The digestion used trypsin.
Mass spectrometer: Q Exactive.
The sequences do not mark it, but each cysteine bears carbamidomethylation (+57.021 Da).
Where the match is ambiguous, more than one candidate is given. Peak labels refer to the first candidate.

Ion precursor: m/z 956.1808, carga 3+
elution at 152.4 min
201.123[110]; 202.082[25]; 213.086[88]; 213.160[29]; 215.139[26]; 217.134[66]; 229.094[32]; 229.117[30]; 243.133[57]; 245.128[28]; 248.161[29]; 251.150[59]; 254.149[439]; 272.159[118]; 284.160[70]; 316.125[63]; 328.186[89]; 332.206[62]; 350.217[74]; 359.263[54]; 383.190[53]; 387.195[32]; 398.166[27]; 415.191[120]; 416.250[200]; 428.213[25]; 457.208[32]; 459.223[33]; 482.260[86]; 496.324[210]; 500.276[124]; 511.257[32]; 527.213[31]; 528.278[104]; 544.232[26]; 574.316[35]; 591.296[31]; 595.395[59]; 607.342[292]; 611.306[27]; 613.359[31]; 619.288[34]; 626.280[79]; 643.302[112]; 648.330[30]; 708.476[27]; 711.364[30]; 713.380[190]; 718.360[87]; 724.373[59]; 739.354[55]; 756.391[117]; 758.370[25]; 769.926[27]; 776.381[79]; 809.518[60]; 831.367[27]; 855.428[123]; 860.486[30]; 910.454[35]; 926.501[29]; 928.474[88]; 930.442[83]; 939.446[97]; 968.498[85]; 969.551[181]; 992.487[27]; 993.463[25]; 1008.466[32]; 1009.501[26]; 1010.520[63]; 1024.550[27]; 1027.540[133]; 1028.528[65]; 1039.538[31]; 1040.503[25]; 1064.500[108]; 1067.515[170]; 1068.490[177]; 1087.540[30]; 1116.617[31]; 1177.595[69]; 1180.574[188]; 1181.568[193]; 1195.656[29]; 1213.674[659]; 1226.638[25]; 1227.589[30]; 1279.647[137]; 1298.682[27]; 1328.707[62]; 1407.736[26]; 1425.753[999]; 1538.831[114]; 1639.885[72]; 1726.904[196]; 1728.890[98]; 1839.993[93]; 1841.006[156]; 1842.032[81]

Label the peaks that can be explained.
359.26 (y3 +LVK), 496.32 (y4 +H), 595.40 (y5 +V), 708.48 (y6 +L), 809.52 (y7 +T), 969.55 (y8 +C), 1116.62 (y9 +F), 1213.67 (y10 +P), 607.34 (y10(2+)), 1425.75 (y12 +PD), 713.38 (y12(2+)), 769.93 (y13(2+) +L), 1639.89 (y14 +T), 1726.90 (y15 +S), 1839.99 (y16 +I), 272.16 (b3 +ATV), 500.28 (b5 +LD), 613.36 (b6 +L), 928.47 (b9 +SNN), 1027.54 (b10 +V), 1328.71 (b13 +IST), 1538.83 (b15 +LP), 1195.66 (y10-H2O), 1407.74 (y12-H2O), 254.15 (b3-H2O), 482.26 (b5-H2O), 910.45 (b9-H2O), 1010.52 (b10-NH3), 201.12 (TV internal), 202.08 (SN internal), 213.09 (PD internal), 213.16 (VL internal), 215.14 (TL internal), 217.13 (PF-CO internal), 229.09 (NN internal), 229.12 (LD internal), 245.13 (PF internal), 251.15 (HL internal), 316.13 (SNN internal), 328.19 (VLD internal), 350.22 (LVH internal), 415.19 (SNNV internal), 457.21 (PDPF internal), 619.29 (PFCTL internal), 718.36 (PFCTLV internal), 1841.01 (y16 M+1)

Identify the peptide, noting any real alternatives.
ATVLDLSNNVISTLPDPFCTLVHLVK, 0.99

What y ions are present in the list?
y3, y4, y5, y6, y7, y8, y9, y10, y12, y13, y14, y15 and y16.

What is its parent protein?
Leucine-rich repeat-containing protein 59 (MEDL_29533, A0A8S3SCM0), residues 36 to 61.

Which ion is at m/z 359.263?
m/z: 359.263 | Ion: y3 | Description: the last 3 residues (LVK), charge 1+

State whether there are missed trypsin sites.
Zero.